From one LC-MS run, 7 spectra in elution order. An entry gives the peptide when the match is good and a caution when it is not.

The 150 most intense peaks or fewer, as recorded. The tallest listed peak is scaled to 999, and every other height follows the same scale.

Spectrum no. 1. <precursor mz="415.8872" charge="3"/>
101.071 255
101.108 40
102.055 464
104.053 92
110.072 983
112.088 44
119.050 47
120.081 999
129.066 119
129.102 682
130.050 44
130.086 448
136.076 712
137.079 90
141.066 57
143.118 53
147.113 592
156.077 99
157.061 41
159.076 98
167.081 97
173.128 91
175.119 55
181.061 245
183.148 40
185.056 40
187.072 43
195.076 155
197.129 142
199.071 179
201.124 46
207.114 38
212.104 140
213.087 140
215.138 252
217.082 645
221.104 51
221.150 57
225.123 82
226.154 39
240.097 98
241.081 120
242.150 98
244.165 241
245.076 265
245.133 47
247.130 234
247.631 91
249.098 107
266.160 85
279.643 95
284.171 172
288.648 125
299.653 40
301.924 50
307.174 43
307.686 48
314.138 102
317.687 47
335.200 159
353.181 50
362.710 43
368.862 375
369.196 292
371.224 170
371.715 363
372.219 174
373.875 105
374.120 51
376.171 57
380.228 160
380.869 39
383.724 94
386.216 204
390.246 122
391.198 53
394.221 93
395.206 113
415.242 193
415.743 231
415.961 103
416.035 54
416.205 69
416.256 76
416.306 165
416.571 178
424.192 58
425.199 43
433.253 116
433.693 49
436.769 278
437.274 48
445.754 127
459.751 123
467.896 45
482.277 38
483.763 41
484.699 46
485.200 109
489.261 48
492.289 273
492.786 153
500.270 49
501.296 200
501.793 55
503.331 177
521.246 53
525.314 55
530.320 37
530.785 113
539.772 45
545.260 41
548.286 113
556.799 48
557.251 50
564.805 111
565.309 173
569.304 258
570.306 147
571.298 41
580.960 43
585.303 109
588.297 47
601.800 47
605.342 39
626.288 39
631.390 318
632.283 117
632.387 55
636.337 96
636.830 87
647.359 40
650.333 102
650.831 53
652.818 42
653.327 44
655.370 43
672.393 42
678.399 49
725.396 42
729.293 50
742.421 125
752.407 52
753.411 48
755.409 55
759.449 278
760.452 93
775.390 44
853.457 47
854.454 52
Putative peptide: DEEIQQLRSK (confidence 99%)
PTMs: none
Mass error: +3.0 ppm
Explained intensity: 32%
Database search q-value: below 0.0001
Order not fixed by the main ion series: D1-E2, R8-S9
Fragment ions: 101.07 = Imm-Q, 101.11 = Imm-K, 102.06 = Imm-E, 112.09 = Imm-R-NH3, 129.10 = y1-H2O, 130.09 = y1-NH3, 147.11 = y1, 217.08 = a2, 245.08 = b2, 307.69 = y5-NH3++, 371.22 = y6-H2O++, 371.72 = y6-NH3++, 372.22 = y6-NH3++ isotope, 374.12 = b3, 380.23 = y6++, 390.25 = y3, 436.77 = y7++, 437.27 = y7++ isotope, 492.29 = y8-H2O++, 492.79 = y8-H2O++ isotope, 501.30 = y8++, 501.79 = y8++ isotope, 503.33 = y4, 631.39 = y5, 742.42 = y6-NH3, 759.45 = y6, 760.45 = y6 isotope

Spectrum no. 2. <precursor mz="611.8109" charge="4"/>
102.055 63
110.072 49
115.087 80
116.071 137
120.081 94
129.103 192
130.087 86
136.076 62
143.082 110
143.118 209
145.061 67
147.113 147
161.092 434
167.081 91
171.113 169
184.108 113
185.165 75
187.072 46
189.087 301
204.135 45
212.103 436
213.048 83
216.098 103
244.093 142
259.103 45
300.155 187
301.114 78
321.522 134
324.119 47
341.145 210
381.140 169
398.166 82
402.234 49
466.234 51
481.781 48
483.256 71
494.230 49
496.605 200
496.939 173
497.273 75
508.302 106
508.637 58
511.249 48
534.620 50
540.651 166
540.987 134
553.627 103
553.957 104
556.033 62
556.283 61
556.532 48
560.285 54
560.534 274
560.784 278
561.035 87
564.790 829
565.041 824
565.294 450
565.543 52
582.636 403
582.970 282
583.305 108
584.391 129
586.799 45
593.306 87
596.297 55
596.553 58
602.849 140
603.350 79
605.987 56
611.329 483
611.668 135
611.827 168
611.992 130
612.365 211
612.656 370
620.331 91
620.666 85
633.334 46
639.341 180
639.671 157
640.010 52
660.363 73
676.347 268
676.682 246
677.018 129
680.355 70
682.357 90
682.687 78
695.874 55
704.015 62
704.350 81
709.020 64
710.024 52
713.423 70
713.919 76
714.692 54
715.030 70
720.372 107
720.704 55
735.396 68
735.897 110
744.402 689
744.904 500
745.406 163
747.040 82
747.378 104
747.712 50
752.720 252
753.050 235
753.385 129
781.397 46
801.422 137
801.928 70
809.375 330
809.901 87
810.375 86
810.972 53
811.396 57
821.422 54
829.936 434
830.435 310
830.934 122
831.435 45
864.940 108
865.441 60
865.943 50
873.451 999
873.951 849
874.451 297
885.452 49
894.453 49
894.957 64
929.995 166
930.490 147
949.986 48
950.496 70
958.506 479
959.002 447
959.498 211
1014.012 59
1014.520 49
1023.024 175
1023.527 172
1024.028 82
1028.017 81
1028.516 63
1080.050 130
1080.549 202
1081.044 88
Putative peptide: TSPNEGLSGNPADLERREAVFGK (confidence 99%)
PTMs: none
Mass error: +2.2 ppm
Explained intensity: 71%
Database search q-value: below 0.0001
Order not fixed by the main ion series: T1-S2, L14-E15, R16-F21
Fragment ions: 102.06 = Imm-E, 120.08 = Imm-F, 129.10 = y1-H2O, 130.09 = y1-NH3, 143.12 = int GL-CO, 145.06 = int SG, 147.11 = y1, 161.09 = a2, 171.11 = int GL, 184.11 = int PN-CO, 187.07 = int EG, 189.09 = b2, 204.14 = y2, 212.10 = int PN, 216.10 = int NE-CO, 244.09 = int NE, 259.10 = int SGN, 300.16 = int EGL, 301.11 = int NEG, 321.52 = y8+++, 341.15 = int PNE, 398.17 = int PNEG, 402.23 = y10+++, 481.78 = y8++, 496.61 = y13+++, 496.94 = y13+++ isotope, 497.27 = y13+++ 2nd isotope, 511.25 = int PNEGL, 534.62 = y14+++, 553.63 = y15+++, 553.96 = y15+++ isotope, 564.79 = y21++++, 565.04 = y21++++ isotope, 565.29 = y21++++ 2nd isotope, 565.54 = y21++++ 3rd isotope, 582.64 = y16+++, 582.97 = y16+++ isotope, 583.31 = y16+++ 2nd isotope, 602.85 = y10++, 603.35 = y10++ isotope, 620.33 = y17+++, 620.67 = y17+++ isotope, 633.33 = y6-NH3, 639.34 = y18+++, 639.67 = y18+++ isotope, 640.01 = y18+++ 2nd isotope, 660.36 = y11++, 682.36 = y19+++, 682.69 = y19+++ isotope, 695.87 = y12++, 720.37 = y20+++, 720.70 = y20+++ isotope, 735.40 = y13-H2O++, 735.90 = y13-NH3++, 744.40 = y13++, 744.90 = y13++ isotope, 745.41 = y13++ 2nd isotope, 752.72 = y21+++, 753.05 = y21+++ isotope, 753.39 = y21+++ 2nd isotope, 801.42 = y14++, 801.93 = y14++ isotope, 821.42 = y15-NH3++, 829.94 = y15++, 830.44 = y15++ isotope, 830.93 = y15++ 2nd isotope, 831.44 = y15++ 3rd isotope, 864.94 = y16-NH3++, 865.44 = y16-NH3++ isotope, 865.94 = y16-NH3++ 2nd isotope, 873.45 = y16++, 873.95 = y16++ isotope, 874.45 = y16++ 2nd isotope, 930.00 = y17++, 930.49 = y17++ isotope, 949.99 = y18-NH3++, 950.50 = y18-NH3++ isotope, 958.51 = y18++, 959.00 = y18++ isotope, 959.50 = y18++ 2nd isotope, 1014.01 = y19-H2O++, 1014.52 = y19-H2O++ isotope, 1023.02 = y19++, 1023.53 = y19++ isotope, 1024.03 = y19++ 2nd isotope, 1080.05 = y20++, 1080.55 = y20++ isotope, 1081.04 = y20++ 2nd isotope

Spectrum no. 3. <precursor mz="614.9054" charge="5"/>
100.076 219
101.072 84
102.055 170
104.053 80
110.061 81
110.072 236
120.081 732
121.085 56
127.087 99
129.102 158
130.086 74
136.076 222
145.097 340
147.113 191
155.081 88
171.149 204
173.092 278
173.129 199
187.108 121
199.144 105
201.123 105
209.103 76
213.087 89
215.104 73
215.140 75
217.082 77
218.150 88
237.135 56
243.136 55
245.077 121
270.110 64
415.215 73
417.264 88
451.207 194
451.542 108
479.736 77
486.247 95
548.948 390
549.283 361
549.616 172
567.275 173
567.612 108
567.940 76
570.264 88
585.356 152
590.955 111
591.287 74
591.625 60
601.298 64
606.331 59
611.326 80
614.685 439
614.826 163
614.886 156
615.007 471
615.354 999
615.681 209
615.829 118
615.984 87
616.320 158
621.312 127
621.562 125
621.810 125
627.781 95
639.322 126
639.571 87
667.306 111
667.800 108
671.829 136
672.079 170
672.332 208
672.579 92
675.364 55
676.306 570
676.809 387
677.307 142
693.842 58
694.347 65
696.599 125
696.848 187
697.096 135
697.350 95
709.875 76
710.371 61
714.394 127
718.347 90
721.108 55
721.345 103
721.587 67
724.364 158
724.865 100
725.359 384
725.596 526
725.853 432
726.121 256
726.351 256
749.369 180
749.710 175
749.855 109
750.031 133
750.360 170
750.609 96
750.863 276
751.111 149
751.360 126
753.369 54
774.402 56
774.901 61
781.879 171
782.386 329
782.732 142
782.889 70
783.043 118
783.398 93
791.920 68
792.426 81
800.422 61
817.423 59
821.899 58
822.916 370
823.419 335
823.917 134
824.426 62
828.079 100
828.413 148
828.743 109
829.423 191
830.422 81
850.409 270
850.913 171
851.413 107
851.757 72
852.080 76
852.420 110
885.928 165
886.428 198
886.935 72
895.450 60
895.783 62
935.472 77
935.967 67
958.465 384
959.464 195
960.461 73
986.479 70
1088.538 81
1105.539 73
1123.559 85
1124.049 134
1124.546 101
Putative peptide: ATDVMAHVAGFTVAHDVSARDWQMRNGK (confidence 90%)
PTMs: none
Mass error: +8.0 ppm
Explained intensity: 24%
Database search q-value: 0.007
Order not fixed by the main ion series: A1-T2, D3-A6, A9-V13, V17-G27
Fragment ions: 101.07 = Imm-Q, 104.05 = Imm-M, 110.07 = Imm-H, 120.08 = Imm-F, 121.09 = Imm-F isotope, 129.10 = y1-H2O, 130.09 = y1-NH3, 145.10 = a2, 147.11 = y1, 155.08 = b2-H2O, 173.09 = b2, 187.11 = y2-NH3, 270.11 = b3-H2O, 567.28 = y14+++, 567.61 = y14+++ isotope, 590.96 = y15+++, 591.29 = y15+++ isotope, 591.63 = y15+++ 2nd isotope, 724.36 = y12++, 724.87 = y12++ isotope, 749.37 = y20+++, 749.71 = y20+++ isotope, 781.88 = y13++, 782.39 = y21+++, 828.08 = y22+++, 828.41 = y22+++ isotope, 828.74 = y22+++ 2nd isotope, 850.41 = y14++, 850.91 = y14++ isotope, 851.41 = y14++ 2nd isotope, 885.93 = y15++, 886.43 = y15++ isotope, 886.94 = y15++ 2nd isotope, 1123.56 = y20++

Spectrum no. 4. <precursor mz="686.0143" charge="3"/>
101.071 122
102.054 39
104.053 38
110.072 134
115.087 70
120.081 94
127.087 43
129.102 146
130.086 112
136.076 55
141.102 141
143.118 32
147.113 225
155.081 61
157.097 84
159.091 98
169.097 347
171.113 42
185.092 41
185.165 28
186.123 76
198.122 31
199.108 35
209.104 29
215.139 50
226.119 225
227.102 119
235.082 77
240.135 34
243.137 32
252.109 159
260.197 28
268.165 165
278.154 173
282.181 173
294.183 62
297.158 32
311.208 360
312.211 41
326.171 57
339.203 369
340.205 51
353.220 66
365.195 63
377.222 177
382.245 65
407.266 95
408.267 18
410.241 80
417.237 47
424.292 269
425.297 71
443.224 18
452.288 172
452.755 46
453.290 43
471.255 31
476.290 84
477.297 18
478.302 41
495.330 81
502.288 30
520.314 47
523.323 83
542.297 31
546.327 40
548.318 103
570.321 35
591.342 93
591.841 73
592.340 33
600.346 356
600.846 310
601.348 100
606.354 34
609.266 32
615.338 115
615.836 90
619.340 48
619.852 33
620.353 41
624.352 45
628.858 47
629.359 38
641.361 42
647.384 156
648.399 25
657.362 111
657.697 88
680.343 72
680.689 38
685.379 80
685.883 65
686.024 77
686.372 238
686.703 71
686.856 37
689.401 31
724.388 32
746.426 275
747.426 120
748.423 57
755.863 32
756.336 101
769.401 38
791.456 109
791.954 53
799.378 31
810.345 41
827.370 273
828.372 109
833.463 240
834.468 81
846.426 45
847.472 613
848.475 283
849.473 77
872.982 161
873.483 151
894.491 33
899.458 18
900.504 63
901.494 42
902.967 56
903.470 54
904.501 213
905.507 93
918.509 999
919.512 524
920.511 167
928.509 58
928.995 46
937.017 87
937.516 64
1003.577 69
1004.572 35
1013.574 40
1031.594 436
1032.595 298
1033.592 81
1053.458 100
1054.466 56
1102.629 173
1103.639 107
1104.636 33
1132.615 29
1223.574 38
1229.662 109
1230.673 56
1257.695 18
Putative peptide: NHIEDFAPEVAWVTRSGK (confidence 99%)
PTMs: none
Mass error: +1.8 ppm
Explained intensity: 24%
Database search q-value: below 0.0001
Order not fixed by the main ion series: N1-H2, E4-D5, T14-G17
Fragment ions: 110.07 = Imm-H, 120.08 = Imm-F, 129.10 = y1-H2O, 130.09 = y1-NH3, 147.11 = y1, 159.09 = Imm-W, 186.12 = y2-H2O, 235.08 = b2-NH3, 252.11 = b2, 326.17 = int PEV, 365.20 = b3, 417.24 = y7++, 452.76 = y8++, 502.29 = y9++, 548.32 = y5, 609.27 = b5, 615.34 = y11++, 615.84 = y11++ isotope, 647.38 = y6, 680.34 = parent-NH3+++, 724.39 = y13++, 756.34 = b6, 799.38 = a7, 810.35 = b7-NH3, 827.37 = b7, 828.37 = b7 isotope, 833.46 = y7, 834.47 = y7 isotope, 846.43 = y15++, 902.97 = y16++, 903.47 = y16++ isotope, 904.50 = y8, 905.51 = y8 isotope, 1003.58 = y9, 1004.57 = y9 isotope, 1053.46 = b9, 1054.47 = b9 isotope, 1132.62 = y10, 1223.57 = b11, 1229.66 = y11, 1230.67 = y11 isotope
Another precursor seems to contribute: LGPALATGNVVVMK, charge 2, m/z 685.40; its peaks: 171.11 = b2, 268.17 = b3, 278.15 = y2, 339.20 = b4, 377.22 = y3, 452.29 = b5, 476.29 = y4, 523.32 = b6, 689.40 = y6, 746.43 = y7, 847.47 = y8, 918.51 = y9, 1031.59 = y10, 1102.63 = y11

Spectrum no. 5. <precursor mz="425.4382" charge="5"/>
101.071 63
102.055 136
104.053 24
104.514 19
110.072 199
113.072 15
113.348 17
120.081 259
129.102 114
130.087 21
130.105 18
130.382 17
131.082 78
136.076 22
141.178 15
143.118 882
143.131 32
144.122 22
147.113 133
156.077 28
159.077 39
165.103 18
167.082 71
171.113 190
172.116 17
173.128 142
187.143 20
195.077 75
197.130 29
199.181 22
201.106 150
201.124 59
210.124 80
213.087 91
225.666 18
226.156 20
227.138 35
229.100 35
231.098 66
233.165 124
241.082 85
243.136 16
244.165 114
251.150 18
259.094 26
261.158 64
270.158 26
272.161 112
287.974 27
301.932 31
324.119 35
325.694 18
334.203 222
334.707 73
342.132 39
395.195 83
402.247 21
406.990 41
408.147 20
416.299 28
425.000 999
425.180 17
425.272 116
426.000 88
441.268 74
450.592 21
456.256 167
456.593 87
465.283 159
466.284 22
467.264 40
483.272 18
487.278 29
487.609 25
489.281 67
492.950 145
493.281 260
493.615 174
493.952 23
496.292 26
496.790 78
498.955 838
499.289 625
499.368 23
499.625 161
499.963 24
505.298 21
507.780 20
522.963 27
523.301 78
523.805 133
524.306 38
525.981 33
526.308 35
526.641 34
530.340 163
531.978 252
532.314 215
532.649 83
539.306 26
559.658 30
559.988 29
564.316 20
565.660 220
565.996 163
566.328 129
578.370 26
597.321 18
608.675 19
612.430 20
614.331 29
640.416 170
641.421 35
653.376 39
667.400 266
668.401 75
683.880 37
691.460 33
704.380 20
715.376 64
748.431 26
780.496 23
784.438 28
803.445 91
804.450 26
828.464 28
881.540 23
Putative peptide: GLEETVSRELQTLHNLRK (confidence 99%)
PTMs: none
Mass error: +2.4 ppm
Explained intensity: 53%
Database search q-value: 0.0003
Order not fixed by the main ion series: G1-L2, S7-L10, T12-L13, L16-R17
Fragment ions: 101.07 = Imm-Q, 102.06 = Imm-E, 110.07 = Imm-H, 129.10 = y1-H2O, 130.09 = y1-NH3, 130.11 = y1-H2O isotope, 143.12 = a2, 144.12 = a2 isotope, 147.11 = y1, 171.11 = b2, 172.12 = b2 isotope, 173.13 = int TV-CO, 201.12 = int TV, 213.09 = int ET-H2O, 231.10 = int ET, 241.08 = int EE-H2O, 243.14 = int LE, 251.15 = int LH, 259.09 = int EE, 272.16 = a3, 325.69 = y5-NH3++, 334.20 = y5++, 334.71 = y5++ isotope, 416.30 = y3, 441.27 = y7++, 496.29 = y8-H2O++, 496.79 = y8-NH3++, 498.96 = y12+++, 499.29 = y12+++ isotope, 499.63 = y12+++ 2nd isotope, 499.96 = y12+++ 3rd isotope, 505.30 = y8++, 530.34 = y4, 531.98 = y13+++, 532.31 = y13+++ isotope, 532.65 = y13+++ 2nd isotope, 565.66 = y14+++, 566.00 = y14+++ isotope, 566.33 = y14+++ 2nd isotope, 608.68 = y15+++, 667.40 = y5, 668.40 = y5 isotope, 881.54 = y7

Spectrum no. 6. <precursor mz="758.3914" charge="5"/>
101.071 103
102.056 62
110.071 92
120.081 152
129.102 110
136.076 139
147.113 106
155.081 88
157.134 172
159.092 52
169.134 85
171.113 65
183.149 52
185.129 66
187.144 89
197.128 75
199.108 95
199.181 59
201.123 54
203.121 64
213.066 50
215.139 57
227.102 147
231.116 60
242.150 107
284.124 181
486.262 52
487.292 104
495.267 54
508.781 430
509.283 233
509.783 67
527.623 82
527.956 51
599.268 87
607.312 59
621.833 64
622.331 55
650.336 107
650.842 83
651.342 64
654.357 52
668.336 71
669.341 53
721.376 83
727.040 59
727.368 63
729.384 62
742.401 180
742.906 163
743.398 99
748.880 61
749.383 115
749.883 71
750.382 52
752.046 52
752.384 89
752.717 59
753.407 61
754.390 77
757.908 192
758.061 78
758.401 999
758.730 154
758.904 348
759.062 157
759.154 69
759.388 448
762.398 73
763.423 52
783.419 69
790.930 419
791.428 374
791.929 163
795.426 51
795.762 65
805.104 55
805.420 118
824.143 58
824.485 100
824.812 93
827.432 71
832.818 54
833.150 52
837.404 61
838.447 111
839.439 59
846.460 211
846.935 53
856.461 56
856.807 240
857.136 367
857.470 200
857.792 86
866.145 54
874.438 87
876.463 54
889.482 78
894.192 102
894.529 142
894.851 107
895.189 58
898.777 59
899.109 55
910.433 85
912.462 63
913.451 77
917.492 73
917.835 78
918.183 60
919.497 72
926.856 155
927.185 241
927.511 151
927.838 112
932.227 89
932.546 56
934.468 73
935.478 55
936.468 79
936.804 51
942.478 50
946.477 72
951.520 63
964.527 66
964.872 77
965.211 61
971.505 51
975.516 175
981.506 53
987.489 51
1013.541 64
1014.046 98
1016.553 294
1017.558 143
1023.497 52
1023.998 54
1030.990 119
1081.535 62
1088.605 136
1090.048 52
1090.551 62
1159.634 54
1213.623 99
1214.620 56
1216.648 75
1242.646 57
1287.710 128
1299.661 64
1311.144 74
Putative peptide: LSEATRELQNAPDAIPESGVEPPPLDTAWVEATRK (confidence 60%)
Fragment ions: 101.07 = Imm-Q, 102.06 = Imm-E, 129.10 = y1-H2O, 147.11 = y1, 159.09 = Imm-W, 201.12 = b2, 495.27 = y13+++, 527.62 = y14+++, 527.96 = y14+++ isotope, 607.31 = b11++, 727.04 = y20+++, 727.37 = y20+++ isotope, 742.40 = y13++, 742.91 = y13++ isotope, 748.88 = b14++, 790.93 = y14++, 791.43 = y14++ isotope, 791.93 = y14++ 2nd isotope, 805.42 = b15++, 846.94 = y15-NH3++, 889.48 = y7, 1081.54 = y20-NH3++, 1090.05 = y20++, 1090.55 = y20++ isotope, 1213.62 = b11, 1214.62 = b11 isotope

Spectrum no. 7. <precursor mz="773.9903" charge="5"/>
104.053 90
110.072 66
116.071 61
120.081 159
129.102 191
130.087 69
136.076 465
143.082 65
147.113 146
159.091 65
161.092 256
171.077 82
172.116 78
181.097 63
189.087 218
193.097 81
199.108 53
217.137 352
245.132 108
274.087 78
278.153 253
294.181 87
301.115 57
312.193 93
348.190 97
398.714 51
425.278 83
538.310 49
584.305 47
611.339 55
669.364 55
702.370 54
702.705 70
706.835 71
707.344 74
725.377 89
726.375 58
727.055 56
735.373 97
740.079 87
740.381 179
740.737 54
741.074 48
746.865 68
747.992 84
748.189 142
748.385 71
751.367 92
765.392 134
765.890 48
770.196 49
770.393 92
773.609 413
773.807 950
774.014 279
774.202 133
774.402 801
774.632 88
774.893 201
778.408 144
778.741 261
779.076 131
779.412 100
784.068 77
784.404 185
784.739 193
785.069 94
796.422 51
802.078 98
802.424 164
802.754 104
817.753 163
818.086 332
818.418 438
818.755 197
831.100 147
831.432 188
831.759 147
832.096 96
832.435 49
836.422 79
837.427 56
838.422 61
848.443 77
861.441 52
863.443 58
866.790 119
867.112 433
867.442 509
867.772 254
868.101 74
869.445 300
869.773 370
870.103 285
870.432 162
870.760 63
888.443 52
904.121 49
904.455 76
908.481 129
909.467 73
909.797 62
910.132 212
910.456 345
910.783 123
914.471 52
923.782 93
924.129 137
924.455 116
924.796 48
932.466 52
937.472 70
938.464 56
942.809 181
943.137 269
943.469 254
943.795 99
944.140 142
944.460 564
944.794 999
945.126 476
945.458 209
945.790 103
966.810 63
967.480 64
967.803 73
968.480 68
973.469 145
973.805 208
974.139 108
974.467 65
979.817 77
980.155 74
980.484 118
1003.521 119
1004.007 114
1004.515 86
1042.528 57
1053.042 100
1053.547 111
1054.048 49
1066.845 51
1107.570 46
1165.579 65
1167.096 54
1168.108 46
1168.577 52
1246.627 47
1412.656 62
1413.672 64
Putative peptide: MLPTIIADNAGYDSADLVAQLRAAHSEGHITAGLDMK (confidence 90%)
PTMs: none
Mass error: +0.3 ppm
Explained intensity: 29%
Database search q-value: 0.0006
Order not fixed by the main ion series: M1-L2, P3-A10, D16-L17, A19-E27, G28-H29, T31-D35
Fragment ions: 104.05 = Imm-M, 110.07 = Imm-H, 129.10 = y1-H2O, 130.09 = y1-NH3, 136.08 = Imm-Y, 147.11 = y1, 217.14 = a2, 245.13 = b2, 278.15 = y2, 294.18 = int LPT-H2O, 301.12 = int ADN, 312.19 = int LPT, 348.19 = y10+++, 425.28 = int LPTI, 538.31 = b5-H2O, 611.34 = int PTIIAD, 702.37 = y20+++, 702.71 = y20+++ isotope, 735.37 = y7, 770.39 = parent-H2O^5, 778.41 = y22+++, 778.74 = y22+++ isotope, 779.08 = y22+++ 2nd isotope, 779.41 = y22+++ 3rd isotope, 802.08 = y23+++, 831.10 = y24+++, 831.43 = y24+++ isotope, 838.42 = y16-H2O++, 848.44 = y8, 869.45 = y25+++, 869.77 = y25+++ isotope, 870.10 = y25+++ 2nd isotope, 870.43 = y25+++ 3rd isotope, 923.78 = y26+++, 942.81 = y27+++, 943.14 = y27+++ isotope, 943.47 = y27+++ 2nd isotope, 943.80 = y27+++ 3rd isotope, 968.48 = y9-NH3, 1003.52 = y19++, 1042.53 = y10, 1053.04 = y20++, 1053.55 = y20++ isotope, 1054.05 = y20++ 2nd isotope, 1167.10 = y22++, 1413.67 = y27++

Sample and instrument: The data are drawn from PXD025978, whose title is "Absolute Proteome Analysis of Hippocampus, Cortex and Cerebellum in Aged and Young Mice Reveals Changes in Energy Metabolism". The sample is from Mus musculus. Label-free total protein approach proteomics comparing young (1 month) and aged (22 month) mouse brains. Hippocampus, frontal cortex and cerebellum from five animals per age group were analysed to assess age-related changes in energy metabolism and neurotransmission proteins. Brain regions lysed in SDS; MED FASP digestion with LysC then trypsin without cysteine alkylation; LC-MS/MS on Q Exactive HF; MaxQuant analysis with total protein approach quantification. Conditions of this sample: strain: C57BL/10J; extract: SDS lysate, MED FASP LysC and trypsin digest. Protease used: trypsin. Note that the data were acquired on Q Exactive HF with HCD fragmentation.